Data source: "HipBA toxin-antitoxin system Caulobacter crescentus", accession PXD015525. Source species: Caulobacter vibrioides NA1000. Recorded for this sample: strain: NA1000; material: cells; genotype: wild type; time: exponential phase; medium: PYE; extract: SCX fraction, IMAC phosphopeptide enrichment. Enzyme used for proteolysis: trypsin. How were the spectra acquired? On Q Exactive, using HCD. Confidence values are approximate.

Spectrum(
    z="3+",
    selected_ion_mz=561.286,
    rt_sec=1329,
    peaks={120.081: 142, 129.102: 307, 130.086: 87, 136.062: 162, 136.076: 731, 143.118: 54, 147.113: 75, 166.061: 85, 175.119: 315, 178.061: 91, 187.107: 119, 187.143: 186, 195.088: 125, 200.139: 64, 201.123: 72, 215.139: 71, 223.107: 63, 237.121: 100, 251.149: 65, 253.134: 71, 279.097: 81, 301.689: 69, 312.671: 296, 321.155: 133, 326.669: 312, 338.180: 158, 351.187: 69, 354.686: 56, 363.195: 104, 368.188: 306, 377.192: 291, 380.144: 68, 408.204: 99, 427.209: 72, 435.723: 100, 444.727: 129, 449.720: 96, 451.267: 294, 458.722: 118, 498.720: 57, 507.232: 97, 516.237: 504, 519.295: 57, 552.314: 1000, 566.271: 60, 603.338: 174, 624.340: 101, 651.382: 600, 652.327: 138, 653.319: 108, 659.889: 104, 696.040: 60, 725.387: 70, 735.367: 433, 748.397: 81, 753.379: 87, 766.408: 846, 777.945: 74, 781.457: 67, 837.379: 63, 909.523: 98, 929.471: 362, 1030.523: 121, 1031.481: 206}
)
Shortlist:
- GHRGPFTYDVTLYR (confidence 99%)
Modified residues: none
Chemical formula: C77H112N22O21
Calculated mass: 1680.8372 Da
Share of listed intensity explained: 71%
Cleavages seen: 11 of 13
From protein: TonB dependent receptor (CCNA_03615, A0A0H3CDK2)
Peak identities:
m/z 175.119: y(1)
m/z 338.180: y(2)
m/z 451.267: y(3)
m/z 552.314: y(4)
m/z 651.382: y(5)
m/z 766.408: y(6)
m/z 929.471: y(7)
m/z 1030.523: y(8)
m/z 195.088: b(2)
m/z 351.187: b(3)
m/z 253.134: b(5)++
m/z 652.327: b(6)
m/z 326.669: b(6)++
m/z 753.379: b(7)
m/z 377.192: b(7)++
m/z 458.722: b(8)++
m/z 516.237: b(9)++
m/z 321.155: y(2)-NH3
m/z 748.397: y(6)-H2O
m/z 735.367: b(7)-H2O
m/z 368.188: b(7)-H2O++
m/z 449.720: b(8)-H2O++
m/z 507.232: b(9)-H2O++
m/z 624.340: a(6)
m/z 725.387: a(7)
m/z 187.143: internal TL-CO
m/z 201.123: internal VT
m/z 215.139: internal TL
m/z 279.097: internal YD
m/z 380.144: internal TYD
m/z 120.081: immonium F
m/z 136.076: immonium Y